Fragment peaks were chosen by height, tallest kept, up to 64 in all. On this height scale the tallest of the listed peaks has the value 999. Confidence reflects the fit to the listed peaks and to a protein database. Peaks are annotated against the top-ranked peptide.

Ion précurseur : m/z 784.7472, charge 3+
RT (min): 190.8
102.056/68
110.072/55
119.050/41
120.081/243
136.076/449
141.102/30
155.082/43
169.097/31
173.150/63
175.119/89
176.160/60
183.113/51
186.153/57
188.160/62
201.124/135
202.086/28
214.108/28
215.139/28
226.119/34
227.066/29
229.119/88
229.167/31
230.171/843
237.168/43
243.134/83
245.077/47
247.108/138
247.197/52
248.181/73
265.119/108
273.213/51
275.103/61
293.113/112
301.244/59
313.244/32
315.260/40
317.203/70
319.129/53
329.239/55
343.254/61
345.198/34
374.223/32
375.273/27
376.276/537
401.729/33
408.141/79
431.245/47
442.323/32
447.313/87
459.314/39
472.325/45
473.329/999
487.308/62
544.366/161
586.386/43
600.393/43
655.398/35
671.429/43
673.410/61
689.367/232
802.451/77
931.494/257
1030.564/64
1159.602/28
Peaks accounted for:
473.329  y2
230.171  intact tag
376.276  y1
136.076  Y immonium
931.494  b7
689.367  b5
544.366  y3
201.124  int. IS
293.113  int. EY
265.119  int. EY-CO
229.119  int. DI
243.134  int. IE
408.141  int. YED
802.451  b6
317.203  b1
102.056  E immonium
1030.564  b8
487.308  b3
673.410  y4
275.103  int. EY-H2O
183.113  int. IS-H2O
245.077  int. ED
237.168  y2 2+
459.314  a3
655.398  y4-H2O
374.223  b2
169.097  int. AP
141.102  int. AP-CO
227.066  int. ED-H2O
215.139  int. IE-CO
1159.602  b9
Peptide call: (tmt)-SGISDIEVEYEDLEAPK(tmt) - firm
Calculated mass: 2351.2150 Da
Mass error: +2.0 ppm
Cleavages seen: 12 of 16
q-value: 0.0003
Protein: valine--tRNA ligase (EMIHUDRAFT_107175, R1B932)
Residues: 266-282
Stretches of unproven order: S4-D5, Y10-L13

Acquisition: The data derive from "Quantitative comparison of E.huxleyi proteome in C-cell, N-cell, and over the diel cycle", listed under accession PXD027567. The analysed material came from Emiliania huxleyi. Proteolysis was carried out with trypsin. Run on Q Exactive HF, fragmented with HCD.